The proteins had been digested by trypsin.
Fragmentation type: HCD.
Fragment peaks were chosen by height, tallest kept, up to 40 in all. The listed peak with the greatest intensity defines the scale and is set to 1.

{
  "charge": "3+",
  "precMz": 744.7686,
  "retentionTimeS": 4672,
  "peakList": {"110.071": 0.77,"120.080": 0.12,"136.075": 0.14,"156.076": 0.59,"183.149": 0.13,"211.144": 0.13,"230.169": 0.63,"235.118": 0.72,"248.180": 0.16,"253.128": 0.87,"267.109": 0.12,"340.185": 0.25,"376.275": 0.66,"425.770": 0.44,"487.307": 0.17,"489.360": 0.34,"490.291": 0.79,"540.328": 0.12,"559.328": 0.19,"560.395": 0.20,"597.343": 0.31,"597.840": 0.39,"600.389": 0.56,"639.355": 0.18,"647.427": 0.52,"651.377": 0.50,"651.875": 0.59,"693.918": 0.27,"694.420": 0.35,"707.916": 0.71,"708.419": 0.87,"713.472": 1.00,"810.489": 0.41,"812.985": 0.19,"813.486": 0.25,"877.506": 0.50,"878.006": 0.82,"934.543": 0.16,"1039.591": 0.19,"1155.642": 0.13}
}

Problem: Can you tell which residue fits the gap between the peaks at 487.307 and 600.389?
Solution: Peak-to-peak difference 113.082; matches leucine or isoleucine (L/I), residue mass 113.084.

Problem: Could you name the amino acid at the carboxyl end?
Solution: K, lysine.

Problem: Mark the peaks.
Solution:
376.275,y1 +K[TMT6plex]
489.360,y2 +L
560.395,y3 +A
647.427,y4 +S
810.489,y5 +Y
1039.591,y7 +TQ
487.307,b3 +[TMT6plex]-GIS
600.389,b4 +L
713.472,b5 +L
425.770,b6(2+) +H
490.291,b7(2+) +E
597.343,b9(2+) +VD
110.071,imm H
136.075,imm Y
230.169,intact tag
597.840,b9(2+)+i

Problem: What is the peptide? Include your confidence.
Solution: [TMT6plex]-GISLLHEVDTQYSALK[TMT6plex] (confidence 0.90)

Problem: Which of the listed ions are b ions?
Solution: b3, b4, b5, b6, b7 and b9.

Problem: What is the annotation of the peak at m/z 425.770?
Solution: Identity of m/z 425.770: b6(2+) - the first 6 residues (GISLLH), charge 2+.

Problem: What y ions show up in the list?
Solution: y1, y2, y3, y4, y5 and y7.

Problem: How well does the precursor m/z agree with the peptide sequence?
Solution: Theory gives m/z 744.7595; the error is then +12.2 ppm.